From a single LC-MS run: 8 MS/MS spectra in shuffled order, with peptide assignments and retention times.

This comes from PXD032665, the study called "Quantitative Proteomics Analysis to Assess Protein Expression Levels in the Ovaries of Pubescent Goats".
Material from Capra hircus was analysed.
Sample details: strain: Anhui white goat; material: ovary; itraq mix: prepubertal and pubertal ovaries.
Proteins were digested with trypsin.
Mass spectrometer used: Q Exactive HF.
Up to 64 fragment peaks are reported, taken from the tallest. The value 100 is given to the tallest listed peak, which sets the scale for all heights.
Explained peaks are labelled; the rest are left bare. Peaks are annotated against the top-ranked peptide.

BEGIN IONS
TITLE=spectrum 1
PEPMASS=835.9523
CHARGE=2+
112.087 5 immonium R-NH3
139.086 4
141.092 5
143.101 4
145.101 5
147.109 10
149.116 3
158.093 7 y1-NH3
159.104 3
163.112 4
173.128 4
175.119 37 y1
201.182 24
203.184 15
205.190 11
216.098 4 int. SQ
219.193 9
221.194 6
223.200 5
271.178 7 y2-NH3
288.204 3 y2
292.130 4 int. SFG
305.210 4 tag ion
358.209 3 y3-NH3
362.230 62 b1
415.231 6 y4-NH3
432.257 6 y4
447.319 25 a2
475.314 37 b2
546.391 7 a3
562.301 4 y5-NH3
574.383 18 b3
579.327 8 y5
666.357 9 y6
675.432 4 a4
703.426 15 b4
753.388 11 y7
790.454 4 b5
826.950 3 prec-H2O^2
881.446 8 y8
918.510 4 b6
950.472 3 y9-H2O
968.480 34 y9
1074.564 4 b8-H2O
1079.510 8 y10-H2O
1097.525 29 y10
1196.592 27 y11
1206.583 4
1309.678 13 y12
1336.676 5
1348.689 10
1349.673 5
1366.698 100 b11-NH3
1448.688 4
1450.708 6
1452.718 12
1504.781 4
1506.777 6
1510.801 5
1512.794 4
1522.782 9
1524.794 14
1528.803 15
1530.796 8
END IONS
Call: [iTRAQ8plex]-GLVESQSSFGSLR (0.99)
Retention time: 39.4 min

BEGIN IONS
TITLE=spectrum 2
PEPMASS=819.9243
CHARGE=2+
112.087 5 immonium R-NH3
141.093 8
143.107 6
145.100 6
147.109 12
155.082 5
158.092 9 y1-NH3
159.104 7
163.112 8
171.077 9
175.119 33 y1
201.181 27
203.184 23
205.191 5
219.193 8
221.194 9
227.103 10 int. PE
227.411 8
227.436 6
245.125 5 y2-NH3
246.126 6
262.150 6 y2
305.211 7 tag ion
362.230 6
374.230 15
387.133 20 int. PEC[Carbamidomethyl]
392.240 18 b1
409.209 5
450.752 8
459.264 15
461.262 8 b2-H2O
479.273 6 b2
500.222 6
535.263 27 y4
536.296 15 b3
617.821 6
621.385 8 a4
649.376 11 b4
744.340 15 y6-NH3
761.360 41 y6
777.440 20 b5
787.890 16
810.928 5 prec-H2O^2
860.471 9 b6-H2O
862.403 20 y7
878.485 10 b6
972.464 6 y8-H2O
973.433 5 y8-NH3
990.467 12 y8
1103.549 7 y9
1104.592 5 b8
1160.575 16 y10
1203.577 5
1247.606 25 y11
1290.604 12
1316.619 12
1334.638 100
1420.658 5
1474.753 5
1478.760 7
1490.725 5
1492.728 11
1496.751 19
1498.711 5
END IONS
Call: [iTRAQ8plex]-SSGLQTPEC[Carbamidomethyl]LSR (0.99)
Retention time: 31.8 min

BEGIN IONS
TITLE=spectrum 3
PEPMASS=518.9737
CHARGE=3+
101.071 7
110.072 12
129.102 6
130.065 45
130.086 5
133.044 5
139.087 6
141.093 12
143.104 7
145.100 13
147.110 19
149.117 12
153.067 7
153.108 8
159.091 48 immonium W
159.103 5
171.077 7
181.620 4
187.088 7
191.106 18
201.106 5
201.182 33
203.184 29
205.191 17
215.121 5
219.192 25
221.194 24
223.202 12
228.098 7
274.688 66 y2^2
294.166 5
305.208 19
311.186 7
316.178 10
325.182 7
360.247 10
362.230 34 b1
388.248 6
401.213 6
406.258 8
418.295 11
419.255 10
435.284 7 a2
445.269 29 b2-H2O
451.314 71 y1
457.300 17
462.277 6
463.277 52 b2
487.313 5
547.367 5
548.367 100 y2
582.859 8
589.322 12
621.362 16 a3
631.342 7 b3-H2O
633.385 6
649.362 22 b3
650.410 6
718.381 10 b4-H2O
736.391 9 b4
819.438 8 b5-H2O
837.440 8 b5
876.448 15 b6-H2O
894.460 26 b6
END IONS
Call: [iTRAQ8plex]-GTWSTGLPK[iTRAQ8plex] (0.99)
Retention time: 37.3 min

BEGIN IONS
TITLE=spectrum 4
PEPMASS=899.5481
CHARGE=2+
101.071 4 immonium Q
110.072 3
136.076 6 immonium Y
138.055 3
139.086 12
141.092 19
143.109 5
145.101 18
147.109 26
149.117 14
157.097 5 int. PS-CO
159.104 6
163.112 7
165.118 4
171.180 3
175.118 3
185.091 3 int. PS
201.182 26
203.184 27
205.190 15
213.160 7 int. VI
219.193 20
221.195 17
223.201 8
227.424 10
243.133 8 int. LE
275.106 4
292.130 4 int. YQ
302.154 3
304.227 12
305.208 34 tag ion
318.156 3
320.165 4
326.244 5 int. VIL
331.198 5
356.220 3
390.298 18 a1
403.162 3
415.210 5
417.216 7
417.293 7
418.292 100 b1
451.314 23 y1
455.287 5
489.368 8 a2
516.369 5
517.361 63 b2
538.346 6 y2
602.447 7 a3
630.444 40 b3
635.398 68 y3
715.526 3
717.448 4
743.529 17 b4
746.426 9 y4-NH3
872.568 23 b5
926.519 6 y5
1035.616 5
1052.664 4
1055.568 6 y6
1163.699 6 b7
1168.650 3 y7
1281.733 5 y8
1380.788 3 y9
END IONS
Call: [iTRAQ8plex]-IVILEYQPSK[iTRAQ8plex] (0.99)
Retention time: 48.4 min

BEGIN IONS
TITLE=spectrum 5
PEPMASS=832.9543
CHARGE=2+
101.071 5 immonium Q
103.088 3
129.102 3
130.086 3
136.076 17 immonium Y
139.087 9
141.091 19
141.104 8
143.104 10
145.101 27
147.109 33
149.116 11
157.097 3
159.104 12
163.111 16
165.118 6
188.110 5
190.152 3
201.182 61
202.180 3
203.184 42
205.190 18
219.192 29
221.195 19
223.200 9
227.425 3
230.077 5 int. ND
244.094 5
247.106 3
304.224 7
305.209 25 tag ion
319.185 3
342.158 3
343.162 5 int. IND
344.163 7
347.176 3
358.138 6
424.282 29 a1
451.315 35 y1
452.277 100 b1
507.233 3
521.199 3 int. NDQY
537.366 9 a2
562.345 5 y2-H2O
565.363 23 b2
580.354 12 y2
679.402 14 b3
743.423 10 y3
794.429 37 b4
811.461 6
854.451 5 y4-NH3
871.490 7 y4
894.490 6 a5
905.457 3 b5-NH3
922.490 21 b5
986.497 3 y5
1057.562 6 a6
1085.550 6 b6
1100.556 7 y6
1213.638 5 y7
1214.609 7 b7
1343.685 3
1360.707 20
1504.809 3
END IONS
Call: [iTRAQ8plex]-FINDQYEK[iTRAQ8plex] (0.99)
Retention time: 36.1 min

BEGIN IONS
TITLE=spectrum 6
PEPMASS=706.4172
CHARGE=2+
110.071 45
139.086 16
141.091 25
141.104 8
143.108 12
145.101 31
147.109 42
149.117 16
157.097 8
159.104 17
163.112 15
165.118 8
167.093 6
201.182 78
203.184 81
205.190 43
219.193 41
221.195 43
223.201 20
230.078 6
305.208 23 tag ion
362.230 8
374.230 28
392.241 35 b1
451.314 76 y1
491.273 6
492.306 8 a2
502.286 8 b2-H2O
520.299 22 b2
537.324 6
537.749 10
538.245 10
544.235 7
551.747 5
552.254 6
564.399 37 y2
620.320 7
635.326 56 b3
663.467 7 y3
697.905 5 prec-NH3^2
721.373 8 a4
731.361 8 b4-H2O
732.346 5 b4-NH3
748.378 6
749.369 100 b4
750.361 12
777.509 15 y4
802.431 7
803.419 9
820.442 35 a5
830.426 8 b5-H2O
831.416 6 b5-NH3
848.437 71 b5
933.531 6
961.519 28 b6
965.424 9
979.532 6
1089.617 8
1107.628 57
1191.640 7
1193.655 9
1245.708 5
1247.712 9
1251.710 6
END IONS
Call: [iTRAQ8plex]-SQDNVIK[iTRAQ8plex] (0.99)
Retention time: 25.2 min

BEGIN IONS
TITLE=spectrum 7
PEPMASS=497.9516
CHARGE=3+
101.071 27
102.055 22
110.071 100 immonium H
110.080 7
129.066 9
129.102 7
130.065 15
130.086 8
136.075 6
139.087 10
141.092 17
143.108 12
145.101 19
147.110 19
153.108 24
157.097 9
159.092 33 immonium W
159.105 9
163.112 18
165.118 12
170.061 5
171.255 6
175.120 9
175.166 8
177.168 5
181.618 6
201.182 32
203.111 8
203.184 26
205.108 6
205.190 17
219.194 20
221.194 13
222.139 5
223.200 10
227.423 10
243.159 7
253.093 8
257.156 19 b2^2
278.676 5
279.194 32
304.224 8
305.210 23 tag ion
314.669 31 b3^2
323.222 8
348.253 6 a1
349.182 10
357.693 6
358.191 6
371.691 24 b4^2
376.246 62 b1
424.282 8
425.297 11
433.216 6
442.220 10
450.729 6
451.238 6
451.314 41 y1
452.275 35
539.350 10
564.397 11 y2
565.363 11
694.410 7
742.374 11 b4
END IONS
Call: [iTRAQ8plex]-AHDNWLK[iTRAQ8plex] (0.98)
Retention time: 29.7 min

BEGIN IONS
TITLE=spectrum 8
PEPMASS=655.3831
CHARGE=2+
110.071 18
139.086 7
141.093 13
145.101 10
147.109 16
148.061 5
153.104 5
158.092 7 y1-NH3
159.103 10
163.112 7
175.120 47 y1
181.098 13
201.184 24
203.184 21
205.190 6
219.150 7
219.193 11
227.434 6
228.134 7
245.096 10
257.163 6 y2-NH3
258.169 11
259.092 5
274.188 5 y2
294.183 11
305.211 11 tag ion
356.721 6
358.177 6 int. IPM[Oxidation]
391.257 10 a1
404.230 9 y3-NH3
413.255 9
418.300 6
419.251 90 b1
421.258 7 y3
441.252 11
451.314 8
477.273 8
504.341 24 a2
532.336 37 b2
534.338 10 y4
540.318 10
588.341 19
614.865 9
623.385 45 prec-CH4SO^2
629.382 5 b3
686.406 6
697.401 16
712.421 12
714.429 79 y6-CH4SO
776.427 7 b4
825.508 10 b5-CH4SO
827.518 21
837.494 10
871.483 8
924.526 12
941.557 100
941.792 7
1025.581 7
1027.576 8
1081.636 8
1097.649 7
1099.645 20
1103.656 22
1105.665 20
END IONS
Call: [iTRAQ8plex]-NIPM[Oxidation]LFVR (0.99)
Retention time: 46.5 min